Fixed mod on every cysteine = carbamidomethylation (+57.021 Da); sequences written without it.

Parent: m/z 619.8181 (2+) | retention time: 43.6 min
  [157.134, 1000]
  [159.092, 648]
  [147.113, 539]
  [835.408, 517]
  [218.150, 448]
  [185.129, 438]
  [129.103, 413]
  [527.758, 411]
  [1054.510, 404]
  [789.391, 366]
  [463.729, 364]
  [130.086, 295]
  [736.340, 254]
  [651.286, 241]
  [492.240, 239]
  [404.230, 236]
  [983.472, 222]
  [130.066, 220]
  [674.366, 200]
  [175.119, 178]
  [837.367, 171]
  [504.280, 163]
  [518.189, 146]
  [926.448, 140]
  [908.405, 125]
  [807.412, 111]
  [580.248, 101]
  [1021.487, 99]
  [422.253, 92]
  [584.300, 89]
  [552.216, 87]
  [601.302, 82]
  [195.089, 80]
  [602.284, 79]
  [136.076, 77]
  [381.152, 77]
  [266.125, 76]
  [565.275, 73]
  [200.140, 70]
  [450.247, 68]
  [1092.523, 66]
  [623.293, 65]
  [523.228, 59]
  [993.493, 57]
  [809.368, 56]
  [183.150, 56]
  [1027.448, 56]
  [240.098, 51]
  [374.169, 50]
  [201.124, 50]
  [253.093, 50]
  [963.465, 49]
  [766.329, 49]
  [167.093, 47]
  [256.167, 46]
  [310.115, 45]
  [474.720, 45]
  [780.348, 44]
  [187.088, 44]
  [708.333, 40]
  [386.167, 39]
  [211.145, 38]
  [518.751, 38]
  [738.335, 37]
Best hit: AIAGHDGNVWAK
Conf.: high
Not ruled out: none in contention
Formula: C55H83N17O16; Backbone bonds with an ion: 10 of 11; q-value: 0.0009; From protein: Profilin (Q68HB4); Taxon: Bombyx mori; Observed mass: 1237.622 Da
Peaks accounted for: 129.103 [y1-H2O], 130.086 [y1-NH3], 147.113 [y1], 157.134 [a2], 159.092 [imm(W)], 167.093 [int. GH-CO], 185.129 [b2], 195.089 [int. GH], 200.140 [y2-H2O], 201.124 [y2-NH3], 218.150 [y2], 253.093 [int. HD], 256.167 [b3], 266.125 [int. AGH], 310.115 [int. GHD], 381.152 [int. AGHD], 386.167 [int. DGNV], 404.230 [y3], 422.253 [a5], 450.247 [b5], 463.729 [y8++], 492.240 [y9++], 518.751 [y10-H2O++], 527.758 [y10++], 565.275 [b6], 584.300 [y11++], 674.366 [y6], 736.340 [b8], 789.391 [y7], 807.412 [a9], 835.408 [b9], 926.448 [y8], 983.472 [y9], 993.493 [a10], 1021.487 [b10], 1054.510 [y10], 1092.523 [b11]

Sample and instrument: The analysed material came from Bombyx mori. The proteins were cleaved with trypsin. Fragmentation was carried out by HCD, with Orbitrap Exploris 480 as the instrument.